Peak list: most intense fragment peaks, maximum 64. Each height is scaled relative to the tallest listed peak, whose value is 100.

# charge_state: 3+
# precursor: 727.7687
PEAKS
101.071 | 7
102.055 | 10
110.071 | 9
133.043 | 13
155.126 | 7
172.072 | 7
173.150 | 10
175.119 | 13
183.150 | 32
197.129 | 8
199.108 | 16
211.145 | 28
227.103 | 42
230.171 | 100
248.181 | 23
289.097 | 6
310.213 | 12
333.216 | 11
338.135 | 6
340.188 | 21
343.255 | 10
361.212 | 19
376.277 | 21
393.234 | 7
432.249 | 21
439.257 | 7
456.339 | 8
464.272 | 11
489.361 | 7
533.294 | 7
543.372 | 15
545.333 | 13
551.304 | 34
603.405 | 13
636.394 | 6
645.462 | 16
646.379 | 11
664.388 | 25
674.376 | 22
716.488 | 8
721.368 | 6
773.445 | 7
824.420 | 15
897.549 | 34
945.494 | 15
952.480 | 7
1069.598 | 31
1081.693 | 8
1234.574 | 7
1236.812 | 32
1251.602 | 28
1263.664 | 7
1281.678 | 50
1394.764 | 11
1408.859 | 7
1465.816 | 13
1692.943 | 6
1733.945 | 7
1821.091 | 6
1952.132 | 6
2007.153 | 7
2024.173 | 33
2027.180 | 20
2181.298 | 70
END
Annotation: {"immonium E": 102.055, "intact tag": 230.171, "a1": 333.216, "b1": 361.212, "y1": 376.277, "b2": 432.249, "y2": 489.361, "b3": 545.333, "y3": 603.405, "a4": 646.379, "b4": 674.376, "y4": 716.488, "b5": 773.445, "b7": 945.494, "y6": 1236.812, "y8": 1408.859, "b9": 1465.816, "b11": 1692.943, "y12": 1821.091, "prec": 2181.298}
Shortlist:
1. [+229.1629]-MALEVGDYK[+229.1629]INLK[+229.1629], almost certain
PTMs: a TMT 6/10/11-plex tag on the N-terminus, a TMT 6/10/11-plex tag on K9 and a TMT 6/10/11-plex tag on K13 | Chemical formula: C91[13C]12H172N19[15N]3O26S | Monoisotopic mass: 2180.2847 Da | Precursor mass error: -0.2 ppm | Explained intensity: 38% | Cleavages seen: 10 of 12 | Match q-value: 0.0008 | Protein: Cadherin-1 (CDH1, P12830) | Location: 656-668 | Measured neutral mass: 2180.284 Da | Stretches of unproven order: G6-D7, Y8-K9

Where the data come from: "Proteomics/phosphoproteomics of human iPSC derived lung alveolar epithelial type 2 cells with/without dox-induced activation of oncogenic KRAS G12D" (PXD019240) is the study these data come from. Sample from Homo sapiens. Experimental condition: strain: iPSC line with NKX2-1 GFP and SFTPC tdTomato reporters; material: iPSC-derived alveolar epithelial type 2 cells; genotype: doxycycline-inducible KRAS G12D in AAVS1; extract: whole proteome; tmt mix: doxycycline vs vehicle. Peptides were generated by digestion with trypsin. Acquisition was done on Q Exactive HF-X. Fragment m/z values are singly charged equivalents where a charge could be assigned, and as recorded otherwise.